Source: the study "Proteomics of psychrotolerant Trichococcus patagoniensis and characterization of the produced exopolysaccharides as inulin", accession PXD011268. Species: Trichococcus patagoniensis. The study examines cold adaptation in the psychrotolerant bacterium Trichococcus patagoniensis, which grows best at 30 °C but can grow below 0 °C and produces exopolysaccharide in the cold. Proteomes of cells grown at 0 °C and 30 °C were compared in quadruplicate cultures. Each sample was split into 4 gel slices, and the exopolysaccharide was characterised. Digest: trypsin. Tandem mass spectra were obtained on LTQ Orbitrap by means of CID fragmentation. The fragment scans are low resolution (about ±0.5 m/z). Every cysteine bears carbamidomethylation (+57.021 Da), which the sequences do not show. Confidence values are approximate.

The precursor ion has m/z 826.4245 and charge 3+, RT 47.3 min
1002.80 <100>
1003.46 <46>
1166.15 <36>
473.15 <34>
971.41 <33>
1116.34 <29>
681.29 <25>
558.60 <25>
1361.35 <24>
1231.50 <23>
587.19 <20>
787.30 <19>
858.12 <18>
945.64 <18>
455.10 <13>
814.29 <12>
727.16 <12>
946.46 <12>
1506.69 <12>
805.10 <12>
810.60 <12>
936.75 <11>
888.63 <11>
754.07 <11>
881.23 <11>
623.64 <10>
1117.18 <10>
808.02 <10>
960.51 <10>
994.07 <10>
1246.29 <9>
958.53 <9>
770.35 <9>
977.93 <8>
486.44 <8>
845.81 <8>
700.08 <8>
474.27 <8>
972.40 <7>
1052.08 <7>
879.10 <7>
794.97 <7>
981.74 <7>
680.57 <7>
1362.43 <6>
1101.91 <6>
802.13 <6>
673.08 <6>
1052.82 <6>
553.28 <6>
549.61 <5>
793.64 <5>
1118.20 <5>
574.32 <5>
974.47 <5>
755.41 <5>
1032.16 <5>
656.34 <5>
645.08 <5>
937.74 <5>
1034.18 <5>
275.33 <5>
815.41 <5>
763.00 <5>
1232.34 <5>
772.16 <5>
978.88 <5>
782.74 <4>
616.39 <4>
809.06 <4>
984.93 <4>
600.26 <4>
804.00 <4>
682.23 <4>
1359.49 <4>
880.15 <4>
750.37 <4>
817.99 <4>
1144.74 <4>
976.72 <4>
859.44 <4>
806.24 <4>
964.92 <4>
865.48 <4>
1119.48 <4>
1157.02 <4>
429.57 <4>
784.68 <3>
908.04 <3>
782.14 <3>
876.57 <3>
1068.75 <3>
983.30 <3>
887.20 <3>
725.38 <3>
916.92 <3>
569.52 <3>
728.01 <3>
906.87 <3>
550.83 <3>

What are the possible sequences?
IRGSEIAMIFQDPMTSLNPTQK - 0.99

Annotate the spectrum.
1002.80 is b18 2+, 1166.15 is b21 2+, 473.15 is y4, 971.41 is b9, 1116.34 is y10, 681.29 is b12 2+, 558.60 is y10 2+, 1361.35 is b12, 1231.50 is y11, 587.19 is y5, 787.30 is y7, 858.12 is b8, 945.64 is b17 2+, 455.10 is y4-H2O, 727.16 is b7, 1506.69 is y13, 810.60 is y14 2+, 754.07 is y13 2+, 623.64 is b11 2+, 1117.18 is y10 13C, 994.07 is b18-H2O 2+, 770.35 is y7-NH3, 486.44 is b9 2+, 845.81 is b15 2+, 474.27 is y4 13C, 972.40 is b9 13C, 1362.43 is b12 13C, 1101.91 is b20 2+, 656.34 is b6, 1232.34 is y11 13C, 616.39 is y11 2+, 1359.49 is y12, 728.01 is b7 13C

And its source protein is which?
Oligopeptide transport system ATP-binding protein (C8U37_10837, A0A2T5IKZ8), residues 87 to 108.